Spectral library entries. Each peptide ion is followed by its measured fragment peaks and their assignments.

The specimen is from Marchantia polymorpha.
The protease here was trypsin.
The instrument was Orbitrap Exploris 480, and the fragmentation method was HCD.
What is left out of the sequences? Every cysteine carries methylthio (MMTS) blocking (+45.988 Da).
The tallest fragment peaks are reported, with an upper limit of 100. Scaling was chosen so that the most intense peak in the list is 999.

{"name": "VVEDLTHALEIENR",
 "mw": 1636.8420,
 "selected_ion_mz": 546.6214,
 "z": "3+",
 "masses": [120.081, 129.055, 129.102, 130.065, 130.086, 131.070, 136.075, 147.113, 149.074, 149.081, 157.108, 159.112, 171.140, 171.149, 173.128, 175.119, 181.108, 183.113, 183.149, 187.096, 195.088, 197.129, 199.144, 201.123, 204.134, 205.107, 209.103, 215.139, 216.098, 227.066, 228.134, 229.118, 231.268, 239.114, 244.093, 245.077, 249.160, 250.928, 258.144, 276.155, 279.142, 289.162, 295.139, 314.171, 344.145, 353.179, 359.204, 373.172, 418.204, 423.233, 432.029, 441.197, 451.229, 490.257, 490.765, 491.258, 506.250, 531.287, 537.301, 537.794, 538.292, 541.782, 550.263, 561.328, 568.274, 572.296, 578.256, 589.324, 596.267, 598.324, 639.308, 647.339, 649.292, 655.839, 660.330, 667.305, 674.411, 702.408, 711.355, 719.433, 720.358, 749.446, 752.378, 761.379, 766.374, 769.892, 773.415, 780.388, 788.462, 799.417, 816.451, 817.446, 844.451, 909.437, 917.501, 945.492, 963.508, 981.509, 1082.554, 1567.223],
 "heights": [175, 81, 336, 33, 231, 208, 346, 318, 36, 120, 57, 62, 55, 999, 71, 173, 38, 33, 50, 64, 30, 49, 270, 146, 42, 87, 107, 49, 39, 53, 33, 70, 30, 87, 40, 146, 61, 29, 216, 119, 40, 210, 30, 37, 58, 37, 108, 87, 60, 40, 32, 48, 36, 81, 70, 397, 33, 150, 46, 52, 70, 126, 61, 88, 46, 36, 88, 271, 49, 86, 33, 33, 32, 93, 207, 116, 137, 267, 171, 41, 264, 31, 31, 36, 48, 134, 453, 43, 71, 38, 241, 245, 681, 36, 119, 160, 67, 354, 180, 31],
 "ann": ["", "", "", "", "", "", "", "", "", "", "y1-18", "", "", "a2", "", "y1", "int(HA-28)", "", "", "", "", "int(LT-18)", "b2", "int(VE-28)", "", "", "int(HA)", "int(LT)", "int(EN-28)", "int(ED-18)", "", "int(VE)", "", "int(TH)", "int(EN)", "int(ED)", "", "", "", "", "", "y2", "", "int(ALE)", "int(VED)", "", "", "", "y3", "int(LTHA)", "", "", "int(HALE)", "", "", "y8^2", "", "y4", "", "", "b5-18", "y9^2", "", "", "", "", "", "y10-18^2", "", "y10^2", "", "", "", "y11^2", "y5", "", "", "", "y12-18^2", "", "y12^2", "", "", "y13-17^2", "", "y13^2", "y6", "", "", "", "", "", "y7", "", "", "", "", "y8", "y9", ""]}
Match probability: 99%

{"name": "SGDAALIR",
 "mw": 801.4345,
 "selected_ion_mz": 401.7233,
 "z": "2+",
 "masses": [120.080, 127.050, 129.102, 130.086, 131.081, 131.118, 136.075, 141.066, 142.123, 143.081, 143.118, 145.053, 145.061, 147.113, 156.113, 157.108, 157.133, 158.092, 159.076, 170.060, 171.076, 171.113, 173.056, 173.128, 175.119, 183.112, 185.128, 186.123, 187.071, 187.133, 187.144, 188.103, 196.144, 197.128, 199.180, 201.087, 201.123, 204.134, 214.155, 215.139, 217.081, 224.066, 224.139, 227.175, 230.113, 240.134, 242.076, 242.150, 244.092, 244.165, 245.168, 254.150, 256.165, 257.124, 258.108, 258.144, 260.087, 269.124, 271.176, 276.155, 286.103, 288.202, 303.129, 313.113, 313.187, 315.201, 331.124, 343.197, 347.192, 356.157, 366.248, 371.193, 384.152, 384.260, 389.240, 413.234, 442.229, 455.296, 460.275, 472.323, 498.322, 514.262, 527.319, 543.360, 562.257, 563.261, 570.324, 571.307, 588.334, 588.397, 601.359, 618.345, 628.330, 640.374, 658.387, 658.458, 697.398, 701.419, 715.408, 781.369],
 "heights": [79, 75, 240, 127, 50, 28, 45, 32, 32, 50, 112, 29, 792, 243, 36, 34, 522, 91, 203, 29, 34, 31, 57, 200, 600, 31, 207, 59, 110, 30, 863, 157, 33, 59, 66, 40, 79, 30, 39, 94, 31, 38, 29, 41, 143, 49, 67, 79, 64, 51, 54, 63, 76, 34, 98, 162, 665, 52, 185, 145, 61, 272, 37, 41, 40, 39, 74, 56, 163, 38, 38, 62, 39, 71, 44, 34, 28, 34, 174, 949, 32, 56, 30, 999, 33, 51, 89, 240, 203, 45, 39, 213, 30, 37, 722, 32, 61, 48, 447, 92],
 "ann": ["", "b2-18", "", "", "", "", "", "", "", "int(AA)", "", "", "b2", "", "", "y1-18", "int(AL-28)", "y1-17", "int(DA-28)", "", "", "", "int(GD)", "", "y1", "", "int(AL)", "", "int(DA)", "", "", "", "", "", "int(LI-28)", "", "", "", "", "", "", "", "", "int(LI)", "", "", "b3-18", "", "int(GDA)", "", "", "", "int(AAL)", "", "int(DAA)", "", "b3", "", "y2-17", "", "", "y2", "a4", "b4-18", "", "", "b4", "", "", "", "", "int(DAAL)", "b5-18", "y3-17", "", "", "", "y4-17", "", "y4", "", "", "", "y5", "", "", "", "", "", "", "", "", "b7", "y6-18", "y6", "", "y7-18", "", "y7", ""]}
Match probability: 99%

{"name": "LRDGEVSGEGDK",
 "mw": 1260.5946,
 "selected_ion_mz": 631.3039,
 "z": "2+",
 "masses": [129.102, 130.086, 134.904, 135.970, 147.113, 150.180, 187.071, 191.178, 203.630, 253.165, 295.101, 319.161, 385.219, 472.585, 474.266, 571.281, 592.254, 613.290, 622.295, 670.348, 732.975, 786.411, 814.399, 915.447, 943.438, 992.409, 1000.464, 1043.513, 1115.490],
 "heights": [999, 584, 140, 137, 835, 133, 218, 130, 147, 277, 145, 794, 173, 135, 147, 481, 286, 151, 434, 260, 165, 192, 417, 482, 524, 233, 378, 178, 746],
 "ann": ["y1-18", "y1-17", "", "", "y1", "", "int(GE)", "", "", "b2-17", "", "y3", "b3", "", "", "b5", "y6", "", "p-18^2", "b6", "", "a8", "b8", "a9", "b9", "y10", "b10", "", "b11"]}
Match probability: 99%